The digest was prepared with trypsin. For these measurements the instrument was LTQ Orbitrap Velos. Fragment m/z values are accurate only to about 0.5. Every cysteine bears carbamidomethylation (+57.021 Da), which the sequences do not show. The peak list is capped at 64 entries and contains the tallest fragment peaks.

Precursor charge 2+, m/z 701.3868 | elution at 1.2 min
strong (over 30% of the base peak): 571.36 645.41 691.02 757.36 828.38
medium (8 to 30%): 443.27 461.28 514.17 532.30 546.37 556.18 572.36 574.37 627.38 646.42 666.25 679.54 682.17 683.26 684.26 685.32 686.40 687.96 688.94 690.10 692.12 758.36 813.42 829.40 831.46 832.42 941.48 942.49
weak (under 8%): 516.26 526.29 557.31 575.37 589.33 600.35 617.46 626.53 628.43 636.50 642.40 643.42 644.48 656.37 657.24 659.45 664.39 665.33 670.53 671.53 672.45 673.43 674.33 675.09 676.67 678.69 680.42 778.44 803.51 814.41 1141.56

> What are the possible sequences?
FLSLIAGEPDIAR (99%)

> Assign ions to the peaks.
{"b4-H2O+": 443.27, "b4+": 461.28, "a5+": 546.37, "y5+": 571.36, "y5+ isotope": 572.36, "b5+": 574.37, "b5+ isotope": 575.37, "b6-H2O+": 627.38, "b6-H2O+ isotope": 628.43, "b6+": 645.41, "b6+ isotope": 646.42, "y7+": 757.36, "y7+ isotope": 758.36, "a8+": 803.51, "b8-H2O+": 813.42, "b8-H2O+ isotope": 814.41, "y8+": 828.38, "y8+ isotope": 829.40, "b8+": 831.46, "b8+ isotope": 832.42, "y9+": 941.48, "y9+ isotope": 942.49, "y11+": 1141.56}

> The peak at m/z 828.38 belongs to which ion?
Assignment for m/z 828.38: y8+, i.e. the last 8 residues (AGEPDIAR), charge 1+.

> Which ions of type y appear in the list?
y5, y7, y8, y9 and y11.

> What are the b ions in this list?
b4, b5, b6 and b8.

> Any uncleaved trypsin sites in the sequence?
Zero.